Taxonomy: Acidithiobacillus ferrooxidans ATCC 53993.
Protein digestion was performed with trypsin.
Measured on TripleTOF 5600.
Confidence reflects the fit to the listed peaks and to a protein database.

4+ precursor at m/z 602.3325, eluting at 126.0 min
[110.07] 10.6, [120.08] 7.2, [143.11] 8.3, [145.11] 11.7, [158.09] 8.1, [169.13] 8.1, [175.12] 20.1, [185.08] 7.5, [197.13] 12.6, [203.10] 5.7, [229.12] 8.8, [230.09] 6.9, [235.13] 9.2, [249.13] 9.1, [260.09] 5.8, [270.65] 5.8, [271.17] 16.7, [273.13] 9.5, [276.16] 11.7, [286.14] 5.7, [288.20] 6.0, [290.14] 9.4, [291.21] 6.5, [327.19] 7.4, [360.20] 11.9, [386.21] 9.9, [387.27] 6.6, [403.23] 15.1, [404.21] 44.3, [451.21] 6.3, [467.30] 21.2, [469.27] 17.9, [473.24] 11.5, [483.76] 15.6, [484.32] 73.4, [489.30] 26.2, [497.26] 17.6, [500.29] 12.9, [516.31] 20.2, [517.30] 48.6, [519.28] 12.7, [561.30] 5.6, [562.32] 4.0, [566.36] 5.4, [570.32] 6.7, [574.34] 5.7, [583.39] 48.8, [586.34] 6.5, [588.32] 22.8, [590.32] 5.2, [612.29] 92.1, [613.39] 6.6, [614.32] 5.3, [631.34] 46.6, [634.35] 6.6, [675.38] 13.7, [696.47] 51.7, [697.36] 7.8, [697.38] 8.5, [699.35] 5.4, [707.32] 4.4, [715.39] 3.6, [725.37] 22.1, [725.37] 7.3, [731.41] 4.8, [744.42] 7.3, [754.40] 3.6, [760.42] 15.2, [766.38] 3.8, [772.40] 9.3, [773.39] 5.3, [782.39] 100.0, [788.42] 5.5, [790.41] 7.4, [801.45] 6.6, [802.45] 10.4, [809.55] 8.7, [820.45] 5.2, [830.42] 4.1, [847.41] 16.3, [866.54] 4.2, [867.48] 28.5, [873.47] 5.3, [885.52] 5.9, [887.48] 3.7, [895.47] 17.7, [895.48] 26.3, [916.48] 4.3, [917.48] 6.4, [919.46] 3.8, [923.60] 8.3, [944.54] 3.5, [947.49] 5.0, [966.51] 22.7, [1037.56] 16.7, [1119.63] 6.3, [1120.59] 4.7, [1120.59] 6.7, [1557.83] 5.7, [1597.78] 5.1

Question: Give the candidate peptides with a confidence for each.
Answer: (itraq4)-SQHDIGIAATTEDGGLIVPVLR
Probability correct: 99%

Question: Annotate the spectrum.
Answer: [(782.39, "b(6)"), (612.29, "b(4)"), (484.32, "y(4)"), (696.47, "y(6)"), (583.39, "y(5)"), (867.48, "a(7)"), (895.48, "b(7)"), (966.51, "b(8)"), (725.37, "b(5)"), (467.30, "y(4)-NH3"), (175.12, "y(1)"), (469.27, "a(3)"), (497.26, "b(3)"), (1037.56, "b(9)"), (271.17, "y(2)-NH3"), (847.41, "b(16)-NH3++"), (483.76, "b(8)++"), (519.28, "b(9)++"), (360.20, "b(2)"), (145.11, "whole tag"), (110.07, "imm(H)"), (249.13, "b(3)++"), (229.12, "int. DI"), (809.55, "y(7)"), (697.38, "a(5)"), (923.60, "y(9)"), (158.09, "y(1)-NH3"), (387.27, "y(3)"), (288.20, "y(2)"), (286.14, "int. DIG"), (566.36, "y(5)-NH3"), (1597.78, "b(15)"), (1120.59, "b(10)-H2O")]

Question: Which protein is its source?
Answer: Dihydrolipoamide acetyltransferase component of pyruvate dehydrogenase complex (DN052_11580, A0A2W1K2N6), residues 374 to 395 (not unique: other genes encoding it, 1).